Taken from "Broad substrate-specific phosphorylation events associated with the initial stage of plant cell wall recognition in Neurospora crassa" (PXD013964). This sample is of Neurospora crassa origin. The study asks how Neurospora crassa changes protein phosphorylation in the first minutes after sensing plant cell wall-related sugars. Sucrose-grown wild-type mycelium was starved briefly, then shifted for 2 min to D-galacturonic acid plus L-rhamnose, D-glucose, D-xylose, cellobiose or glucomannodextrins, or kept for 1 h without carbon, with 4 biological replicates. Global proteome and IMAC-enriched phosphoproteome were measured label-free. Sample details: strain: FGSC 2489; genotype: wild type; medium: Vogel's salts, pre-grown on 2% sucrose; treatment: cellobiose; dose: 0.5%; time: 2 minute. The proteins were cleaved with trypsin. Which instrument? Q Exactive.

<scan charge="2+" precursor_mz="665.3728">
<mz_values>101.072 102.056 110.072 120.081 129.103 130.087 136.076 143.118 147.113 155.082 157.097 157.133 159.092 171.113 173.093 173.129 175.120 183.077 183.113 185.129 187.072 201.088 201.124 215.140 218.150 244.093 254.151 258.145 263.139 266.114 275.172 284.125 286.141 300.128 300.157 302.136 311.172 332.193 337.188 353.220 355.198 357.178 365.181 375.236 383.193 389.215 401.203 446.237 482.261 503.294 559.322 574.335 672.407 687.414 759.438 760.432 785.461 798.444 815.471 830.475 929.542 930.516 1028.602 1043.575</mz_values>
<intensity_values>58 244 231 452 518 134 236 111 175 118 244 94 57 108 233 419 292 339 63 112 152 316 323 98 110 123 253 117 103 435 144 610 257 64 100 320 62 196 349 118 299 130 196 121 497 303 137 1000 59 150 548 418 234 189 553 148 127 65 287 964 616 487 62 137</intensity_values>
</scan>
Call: EATVVASLLGGGGAK
Match confidence: near certain
Matched intensity: 55% | Backbone bonds with an ion: 13 of 14 | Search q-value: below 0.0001 | Measured neutral mass: 1328.731 Da
Annotation:
102.056,a1
129.103,y1-H2O
130.087,y1-NH3
143.118,internal VA-CO
147.113,y1
171.113,internal VA
173.093,a2
183.077,b2-H2O
201.088,b2
201.124,y2-NH3
218.150,y2
258.145,y3-NH3
275.172,y3
284.125,b3-H2O
302.136,b3
332.193,y4
383.193,b4-H2O
389.215,y5
401.203,b4
446.237,y6
482.261,b5-H2O
559.322,y7
672.407,y8
759.438,y9
830.475,y10
929.542,y11
1028.602,y12